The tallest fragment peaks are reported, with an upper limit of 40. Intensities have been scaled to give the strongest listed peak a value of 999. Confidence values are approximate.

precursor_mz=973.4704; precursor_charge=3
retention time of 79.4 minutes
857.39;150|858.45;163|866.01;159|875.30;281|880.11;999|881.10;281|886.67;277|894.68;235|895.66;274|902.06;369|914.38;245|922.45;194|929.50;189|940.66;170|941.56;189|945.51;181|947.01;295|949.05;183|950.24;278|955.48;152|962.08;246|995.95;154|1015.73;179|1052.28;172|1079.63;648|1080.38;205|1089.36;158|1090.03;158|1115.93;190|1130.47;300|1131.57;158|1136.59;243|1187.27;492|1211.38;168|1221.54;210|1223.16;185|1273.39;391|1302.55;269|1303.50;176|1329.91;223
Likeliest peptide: LAAAM[Oxidation]PVAFLEPELNEYNAC[Carbamidomethyl]SVYTTK [tentative]
Measured neutral mass: 2917.389 Da
Ion assignments: 1130.47 is b(11); 929.50 is y(8); 1223.16 is y(21)^2+; 858.45 is y(7); 1131.57 is b(11) isotope

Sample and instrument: Proteins were cut into peptides with trypsin. Fragmentation by CID. Low-resolution MS/MS; allow 0.5 m/z on fragment masses.